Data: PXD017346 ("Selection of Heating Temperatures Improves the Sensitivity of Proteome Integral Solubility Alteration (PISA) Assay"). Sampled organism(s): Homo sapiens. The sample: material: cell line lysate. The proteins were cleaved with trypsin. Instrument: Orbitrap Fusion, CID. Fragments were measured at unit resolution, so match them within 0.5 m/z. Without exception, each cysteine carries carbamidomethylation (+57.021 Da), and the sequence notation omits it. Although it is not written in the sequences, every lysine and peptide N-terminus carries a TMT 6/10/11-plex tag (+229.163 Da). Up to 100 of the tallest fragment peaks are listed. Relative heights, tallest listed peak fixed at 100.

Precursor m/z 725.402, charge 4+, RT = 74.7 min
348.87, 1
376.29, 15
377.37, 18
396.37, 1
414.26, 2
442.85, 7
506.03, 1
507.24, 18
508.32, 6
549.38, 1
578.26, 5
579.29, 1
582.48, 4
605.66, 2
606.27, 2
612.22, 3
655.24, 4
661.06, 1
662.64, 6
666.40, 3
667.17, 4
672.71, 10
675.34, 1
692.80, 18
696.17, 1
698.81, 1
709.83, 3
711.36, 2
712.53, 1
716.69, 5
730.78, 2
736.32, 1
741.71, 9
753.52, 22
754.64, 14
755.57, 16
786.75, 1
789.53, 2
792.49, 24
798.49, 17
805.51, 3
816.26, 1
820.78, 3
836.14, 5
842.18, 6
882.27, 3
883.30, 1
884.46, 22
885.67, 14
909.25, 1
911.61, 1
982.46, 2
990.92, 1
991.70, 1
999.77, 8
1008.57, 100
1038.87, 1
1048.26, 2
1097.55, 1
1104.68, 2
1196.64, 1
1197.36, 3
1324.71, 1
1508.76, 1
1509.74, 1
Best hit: LAPANGMPTGENVISVAELINAMK (0.99)
PTMs: only the fixed ones
Chemical formula: C121[13C]8H218N30[15N]2O38S2
Share of listed intensity explained: 33%
Protein's organism: Homo sapiens
Order taken from the database: L1-A2, P3-A4, N5-G6, P8-V13, I14-L19, I20-N21
Interpreted peaks: y1 376.29, y2 507.24, y3 578.26, y5 805.51, b2 414.26, b4 582.48, b6 753.52, b6^2 377.37, b7 884.46, b7^2 442.85, b13^2 741.71, y2 M+1 508.32, y3 M+1 579.29, b6 M+1 754.64